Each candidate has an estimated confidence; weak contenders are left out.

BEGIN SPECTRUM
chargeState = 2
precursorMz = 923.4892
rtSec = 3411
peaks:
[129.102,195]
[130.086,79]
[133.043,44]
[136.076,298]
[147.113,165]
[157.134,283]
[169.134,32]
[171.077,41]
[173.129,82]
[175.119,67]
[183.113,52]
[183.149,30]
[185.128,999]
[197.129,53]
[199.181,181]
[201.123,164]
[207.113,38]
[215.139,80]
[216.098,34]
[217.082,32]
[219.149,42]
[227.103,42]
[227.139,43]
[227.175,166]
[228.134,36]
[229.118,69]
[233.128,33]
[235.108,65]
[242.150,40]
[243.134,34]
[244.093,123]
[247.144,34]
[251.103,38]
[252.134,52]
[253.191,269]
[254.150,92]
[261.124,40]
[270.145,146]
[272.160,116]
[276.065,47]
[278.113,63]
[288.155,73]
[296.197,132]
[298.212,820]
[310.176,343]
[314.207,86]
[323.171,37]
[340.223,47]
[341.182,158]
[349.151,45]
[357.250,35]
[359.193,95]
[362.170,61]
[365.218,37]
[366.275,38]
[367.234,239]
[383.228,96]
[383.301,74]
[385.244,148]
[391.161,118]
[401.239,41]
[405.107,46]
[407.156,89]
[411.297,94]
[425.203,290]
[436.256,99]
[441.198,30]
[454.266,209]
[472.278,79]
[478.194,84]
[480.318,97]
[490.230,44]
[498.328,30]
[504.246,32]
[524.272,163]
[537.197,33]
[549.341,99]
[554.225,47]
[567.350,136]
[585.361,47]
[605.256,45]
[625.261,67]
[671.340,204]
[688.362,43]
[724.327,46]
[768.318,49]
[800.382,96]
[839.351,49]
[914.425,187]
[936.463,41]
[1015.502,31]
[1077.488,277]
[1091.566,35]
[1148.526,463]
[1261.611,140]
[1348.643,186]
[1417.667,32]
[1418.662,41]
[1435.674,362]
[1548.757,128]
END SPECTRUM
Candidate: IAILSSIAYNEFVDYK 0.99
Calculated mass: 1844.9560 Da | Error: +4.2 ppm | Explained intensity: 75% | Backbone bonds with an ion: 14 of 15 | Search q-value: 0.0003 | Organism: Acetivibrio thermocellus | Residues whose order the peaks leave open: I1-A2
Assigned peaks: y(1)-H2O = 129.102 | y(1)-NH3 = 130.086 | imm. Y = 136.076 | y(1) = 147.113 | a(2) = 157.134 | internal-LS-CO = 173.129 | internal-LS-H2O = 183.113 | b(2) = 185.128 | internal-IL-CO = 199.181 | internal-LS = 201.123 | internal-AY-CO = 207.113 | internal-NE-CO = 216.098 | internal-FV-CO = 219.149 | internal-IL = 227.175 | internal-AY = 235.108 | internal-NE = 244.093 | internal-FV = 247.144 | internal-SIA-H2O = 254.150 | internal-LSS-H2O = 270.145 | internal-SIA = 272.160 | internal-YN = 278.113 | internal-LSS = 288.155 | internal-ILS-H2O = 296.197 | b(3) = 298.212 | y(2) = 310.176 | internal-ILS = 314.207 | internal-AYN = 349.151 | internal-SSIA = 359.193 | internal-FVD = 362.170 | a(4) = 383.301 | internal-AILS = 385.244 | internal-NEF = 391.161 | internal-ILSS = 401.239 | internal-YNE = 407.156 | b(4) = 411.297 | y(3) = 425.203 | internal-AYNE = 478.194 | b(5)-H2O = 480.318 | internal-NEFV = 490.230 | b(5) = 498.328 | y(4) = 524.272 | internal-YNEF = 554.225 | b(6)-H2O = 567.350 | b(6) = 585.361 | y(5) = 671.340 | y(6) = 800.382 | y(7) = 914.425 | y(8) = 1077.488 | y(9) = 1148.526 | y(10) = 1261.611 | y(11) = 1348.643 | y(12)-H2O = 1417.667 | y(12)-H2O 13C = 1418.662 | y(12) = 1435.674 | y(13) = 1548.757

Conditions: Recorded for this sample: organism: SEM1b microbial consortium (Ruminiclostridium thermocellum, Coprothermobacter proteolyticus, Methanothermobacter thermautotrophicus and others); material: cells from culture; medium: spruce cellulose medium; time: 23 h. The protein sample was treated with trypsin for digestion. Data were collected with HCD fragmentation on Q Exactive.